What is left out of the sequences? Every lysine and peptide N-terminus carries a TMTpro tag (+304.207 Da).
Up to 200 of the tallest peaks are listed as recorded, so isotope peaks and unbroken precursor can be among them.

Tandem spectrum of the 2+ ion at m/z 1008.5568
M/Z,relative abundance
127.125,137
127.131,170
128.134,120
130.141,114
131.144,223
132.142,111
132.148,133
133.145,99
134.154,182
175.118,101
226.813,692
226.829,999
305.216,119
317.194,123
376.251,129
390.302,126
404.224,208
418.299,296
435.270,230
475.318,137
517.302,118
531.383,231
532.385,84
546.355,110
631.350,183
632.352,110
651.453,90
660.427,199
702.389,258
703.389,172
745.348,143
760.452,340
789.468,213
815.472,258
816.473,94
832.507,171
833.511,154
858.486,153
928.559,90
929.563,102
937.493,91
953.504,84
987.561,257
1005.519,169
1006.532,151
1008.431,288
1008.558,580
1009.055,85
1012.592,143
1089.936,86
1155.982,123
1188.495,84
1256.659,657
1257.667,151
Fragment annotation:
  175.12 y1
  435.27 y3
  987.56 y9
  1256.66 y12
  376.25 b1
  475.32 b2
  546.36 b3
  760.45 b5
  1008.56 prec^2
  305.22 cleaved tag
  127.13 reporter ion
  127.13 reporter ion
  128.13 reporter ion
  130.14 reporter ion
  131.14 reporter ion
  132.14 reporter ion
  132.15 reporter ion
  133.15 reporter ion
  134.15 reporter ion
  1009.06 prec^2 M+1
  1257.67 y12 M+1
Best match: AVAVDPGDAGPVIDFLR - probable, 90%
Modifications: only the fixed ones; Elemental formula: C85[13C]7H147N21[15N]2O27; Mass error: -1.1 ppm; Share of listed intensity explained: 39%; Bond coverage: 7 of 16; Protein's organism: Bdellovibrio bacteriovorus; Measured neutral mass: 2015.099 Da; Residues the ladder does not order: V4-D5, P6-D8, A9-D14, F15-L16

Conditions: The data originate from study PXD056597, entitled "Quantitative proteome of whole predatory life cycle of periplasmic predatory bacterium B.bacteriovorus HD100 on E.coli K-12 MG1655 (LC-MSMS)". Organism of origin: Bdellovibrio bacteriovorus HD100. Digestion: trypsin. The instrument used was Orbitrap Fusion Lumos.